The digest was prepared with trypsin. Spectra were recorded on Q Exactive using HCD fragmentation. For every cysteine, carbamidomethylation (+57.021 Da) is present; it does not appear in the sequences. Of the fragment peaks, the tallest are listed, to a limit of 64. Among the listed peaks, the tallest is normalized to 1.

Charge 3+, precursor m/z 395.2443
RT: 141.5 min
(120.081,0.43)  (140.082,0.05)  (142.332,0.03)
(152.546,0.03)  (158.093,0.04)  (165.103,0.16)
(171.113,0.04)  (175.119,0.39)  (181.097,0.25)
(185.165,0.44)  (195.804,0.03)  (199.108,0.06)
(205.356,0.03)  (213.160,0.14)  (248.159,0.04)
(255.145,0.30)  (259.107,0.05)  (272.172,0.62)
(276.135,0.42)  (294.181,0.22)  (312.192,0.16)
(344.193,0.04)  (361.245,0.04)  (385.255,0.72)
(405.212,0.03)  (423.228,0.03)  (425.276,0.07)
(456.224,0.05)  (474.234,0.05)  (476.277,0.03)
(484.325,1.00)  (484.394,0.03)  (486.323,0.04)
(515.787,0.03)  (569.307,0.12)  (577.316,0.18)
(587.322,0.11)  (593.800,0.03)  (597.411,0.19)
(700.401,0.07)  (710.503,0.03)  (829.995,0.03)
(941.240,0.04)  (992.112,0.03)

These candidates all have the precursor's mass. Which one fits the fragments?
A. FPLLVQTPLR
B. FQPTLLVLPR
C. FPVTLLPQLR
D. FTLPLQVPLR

Final answer: B, FQPTLLVLPR. The matched b and y ions number 2 for A, 9 for B, 2 for C and 4 for D.

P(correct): 0.99
Peak identities: 120.081 = immonium F, 158.093 = y1-NH3, 171.113 = int. PT-CO, 175.119 = y1, 181.097 = int. PT-H2O, 185.165 = int. LV-CO, 199.108 = int. PT, 213.160 = int. LV, 255.145 = y2-NH3, 259.107 = b2-NH3, 272.172 = y2, 276.135 = b2, 294.181 = int. PTL-H2O, 312.192 = int. PTL, 385.255 = y3, 425.276 = int. PTLL, 456.224 = b4-H2O, 474.234 = b4, 484.325 = y4, 569.307 = b5-H2O, 587.322 = b5, 597.411 = y5, 700.401 = b6